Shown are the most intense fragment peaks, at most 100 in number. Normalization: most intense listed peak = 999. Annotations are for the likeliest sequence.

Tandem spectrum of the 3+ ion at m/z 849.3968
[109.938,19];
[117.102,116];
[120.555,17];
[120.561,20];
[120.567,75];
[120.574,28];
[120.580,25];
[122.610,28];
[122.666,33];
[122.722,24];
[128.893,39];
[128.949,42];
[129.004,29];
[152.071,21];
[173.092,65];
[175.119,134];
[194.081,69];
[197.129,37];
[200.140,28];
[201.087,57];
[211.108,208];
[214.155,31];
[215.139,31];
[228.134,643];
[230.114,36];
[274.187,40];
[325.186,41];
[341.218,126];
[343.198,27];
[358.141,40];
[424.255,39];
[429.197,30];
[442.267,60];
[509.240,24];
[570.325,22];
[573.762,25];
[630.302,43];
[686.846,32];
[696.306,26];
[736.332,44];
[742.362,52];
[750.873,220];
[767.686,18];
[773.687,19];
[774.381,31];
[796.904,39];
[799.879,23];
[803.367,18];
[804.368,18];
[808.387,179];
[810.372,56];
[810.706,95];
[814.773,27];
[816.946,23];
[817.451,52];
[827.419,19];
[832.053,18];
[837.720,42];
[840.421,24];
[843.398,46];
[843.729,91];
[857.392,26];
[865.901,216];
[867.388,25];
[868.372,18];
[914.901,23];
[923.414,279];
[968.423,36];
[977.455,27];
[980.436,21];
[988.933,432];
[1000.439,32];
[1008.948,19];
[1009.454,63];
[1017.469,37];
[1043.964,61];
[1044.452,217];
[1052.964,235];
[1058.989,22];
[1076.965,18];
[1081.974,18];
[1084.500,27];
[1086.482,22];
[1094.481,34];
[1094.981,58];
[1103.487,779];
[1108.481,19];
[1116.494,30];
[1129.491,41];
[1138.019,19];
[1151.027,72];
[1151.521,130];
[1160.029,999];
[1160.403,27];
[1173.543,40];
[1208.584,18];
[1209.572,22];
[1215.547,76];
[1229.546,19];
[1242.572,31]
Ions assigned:
y(1) +R: 175.119
y(6): 774.381
y(8) +NE: 1017.469
y(8) 2+: 509.240
y(9) 2+ +E: 573.762
y(10) 2+ +L: 630.302
y(11) 2+ +L: 686.846
y(12) 2+ +Q: 750.873
y(13) 2+ +D: 808.387
y(14) 2+ +D: 865.901
y(15) 2+ +D: 923.414
y(16) 2+ +M: 988.933
y(17) 2+ +Q: 1052.964
y(18) 2+ +T: 1103.487
y(19) 2+ +L: 1160.029
y(19) 3+: 773.687
b(2) +VQ: 228.134
b(3) +L: 341.218
b(4) +T: 442.267
b(5) +Q: 570.325
y(8)-NH3: 1000.439
y(9)-NH3: 1129.491
y(10)-NH3: 1242.572
y(12)-NH3 2+: 742.362
y(13)-NH3 2+: 799.879
y(14)-NH3 2+: 857.392
y(15)-NH3 2+: 914.901
y(17)-H2O 2+: 1043.964
y(17)-NH3 2+: 1044.452
y(18)-H2O 2+: 1094.481
y(18)-NH3 2+: 1094.981
y(19)-H2O 2+: 1151.027
y(19)-NH3 2+: 1151.521
y(20)-NH3 2+: 1215.547
b(2)-NH3: 211.108
b(4)-H2O: 424.255
a(2): 200.140
prec-H2O 3+: 843.398
prec-NH3 3+: 843.729
int EA-CO: 173.092
int LT-H2O: 197.129
int EA: 201.087
int LT: 215.139
int TQ: 230.114
int QLT-H2O: 325.186
int QLT: 343.198
First choice: VQLTQMDDDQLLENEQEARDR
Conf.: very high, 99%
Mods: none | Chemical formula: C102H168N32O42S | Theoretical neutral mass: 2545.1715 Da | Mass error: -1.1 ppm | Share of listed intensity explained: 78% | Bond coverage: 14 of 20 | Neutral mass: 2545.169 Da | Order taken from the database: V1-Q2, N14-E15, Q16-D20

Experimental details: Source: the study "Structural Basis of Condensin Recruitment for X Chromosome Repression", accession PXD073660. The specimen is from Caenorhabditis elegans. Sample conditions: treatment: BS3 cross-linking; dose: 0.5 mM BS3; extract: in-gel trypsin digest of cross-linked bands. Digestion of the proteins employed trypsin. Instrument used: Orbitrap Ascend.